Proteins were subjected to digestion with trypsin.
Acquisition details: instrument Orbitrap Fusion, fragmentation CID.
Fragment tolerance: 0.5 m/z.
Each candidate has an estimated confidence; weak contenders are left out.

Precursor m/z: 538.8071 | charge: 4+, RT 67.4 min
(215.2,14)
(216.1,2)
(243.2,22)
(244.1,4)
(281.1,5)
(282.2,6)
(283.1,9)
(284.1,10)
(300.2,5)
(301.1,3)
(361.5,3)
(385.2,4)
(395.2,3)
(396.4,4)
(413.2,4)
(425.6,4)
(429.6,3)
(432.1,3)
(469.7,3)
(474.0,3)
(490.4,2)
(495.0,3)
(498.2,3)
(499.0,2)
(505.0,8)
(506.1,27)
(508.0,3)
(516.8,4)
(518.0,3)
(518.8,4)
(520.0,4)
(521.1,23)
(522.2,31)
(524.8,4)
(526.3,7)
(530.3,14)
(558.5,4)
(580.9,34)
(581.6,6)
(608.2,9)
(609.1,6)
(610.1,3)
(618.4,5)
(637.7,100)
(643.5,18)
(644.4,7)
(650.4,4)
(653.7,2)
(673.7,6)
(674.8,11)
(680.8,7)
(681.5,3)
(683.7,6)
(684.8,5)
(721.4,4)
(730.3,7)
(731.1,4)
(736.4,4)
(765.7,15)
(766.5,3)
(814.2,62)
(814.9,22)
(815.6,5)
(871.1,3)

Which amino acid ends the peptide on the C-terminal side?
Arginine (R).

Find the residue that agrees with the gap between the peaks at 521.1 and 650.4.
The separation is 129.3, consistent with glutamate (E) at residue mass 129.0.

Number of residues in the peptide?
20 residues in total.

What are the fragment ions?
y(4)+ at 521.1 | y(5)+ +E at 650.4 | y(6)+ +A at 721.4 | y(9)++ +HAL at 522.2 | y(14)++ at 765.7 | y(15)++ +P at 814.2 | y(16)+++ +I at 580.9 | y(18)+++ +GI at 637.7 | b(2)+ +LE at 243.2 | b(3)+ +G at 300.2 | b(4)+ +I at 413.2 | b(5)+ +I at 526.3 | a(2)+ at 215.2

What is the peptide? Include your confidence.
#1 LEGIIPALESSHALAEAFKR, secure